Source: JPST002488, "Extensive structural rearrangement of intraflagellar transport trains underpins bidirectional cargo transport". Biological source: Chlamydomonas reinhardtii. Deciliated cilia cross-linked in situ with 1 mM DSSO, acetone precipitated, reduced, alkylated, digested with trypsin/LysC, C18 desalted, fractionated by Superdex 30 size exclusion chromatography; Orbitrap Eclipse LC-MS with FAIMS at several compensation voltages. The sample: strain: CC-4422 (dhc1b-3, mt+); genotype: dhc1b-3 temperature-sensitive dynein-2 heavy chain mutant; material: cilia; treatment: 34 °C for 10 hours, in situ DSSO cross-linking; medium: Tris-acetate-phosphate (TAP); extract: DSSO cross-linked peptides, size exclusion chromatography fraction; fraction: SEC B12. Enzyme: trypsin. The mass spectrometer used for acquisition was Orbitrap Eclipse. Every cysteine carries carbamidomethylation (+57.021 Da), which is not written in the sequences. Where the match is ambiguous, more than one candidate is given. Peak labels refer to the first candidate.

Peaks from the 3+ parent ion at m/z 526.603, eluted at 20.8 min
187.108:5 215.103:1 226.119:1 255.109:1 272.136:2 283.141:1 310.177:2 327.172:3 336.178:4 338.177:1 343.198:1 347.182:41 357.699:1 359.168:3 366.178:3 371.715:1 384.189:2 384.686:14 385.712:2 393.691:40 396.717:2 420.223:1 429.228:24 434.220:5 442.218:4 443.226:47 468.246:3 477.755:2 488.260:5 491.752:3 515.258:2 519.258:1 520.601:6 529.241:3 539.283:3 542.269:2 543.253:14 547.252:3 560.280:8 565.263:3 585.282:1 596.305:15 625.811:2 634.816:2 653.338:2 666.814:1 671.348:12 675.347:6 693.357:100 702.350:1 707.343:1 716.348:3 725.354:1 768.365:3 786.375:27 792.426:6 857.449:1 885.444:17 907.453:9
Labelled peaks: y7 = 693.36 | b8++ = 443.23 | y7++ = 347.18 | b7++ = 393.69 | b7 = 786.38 | b8 = 885.44 | y6 = 596.31 | b7-H2O++ = 384.69 | b5 = 543.25 | b6 = 671.35 | y9 = 907.45 | y7-H2O = 675.35 | y8 = 792.43 | prec-H2O+++ = 520.60 | y14+++ = 488.26 | b8-H2O++ = 434.22 | int. DV-CO = 187.11 | b6++ = 336.18 | b7-H2O = 768.37 | b6-H2O++ = 327.17 | y5 = 539.28 | b14++ = 716.35 | b3 = 359.17 | y4 = 468.25 | b9++ = 491.75 | int. PGAGTY = 547.25 | y2 = 310.18 | b13++ = 634.82 | y8++ = 396.72 | int. PGAGT = 384.19 | b13-H2O++ = 625.81 | b2 = 272.14 | a5 = 515.26 | b6-H2O = 653.34 | int. DV = 215.10 | b2-NH3 = 255.11 | int. PGA = 226.12 | b14-H2O++ = 707.34 | int. PGAG = 283.14 | a8 = 857.45 | y7-H2O++ = 338.18 | int. KDV = 343.20
Putative IDs:
1. DRSPSKDVPGAGTYK, probability 0.99
Molecular formula: C67H108N20O24
Theoretical neutral mass: 1576.7845 Da
Intensity explained: 87%
Source protein: Uncharacterized protein (CHLRE_06g261900v5, A8HXB8)
Location: 187-201
Measured neutral mass: 1576.787 Da
Order taken from the database: P4-S5, G12-T13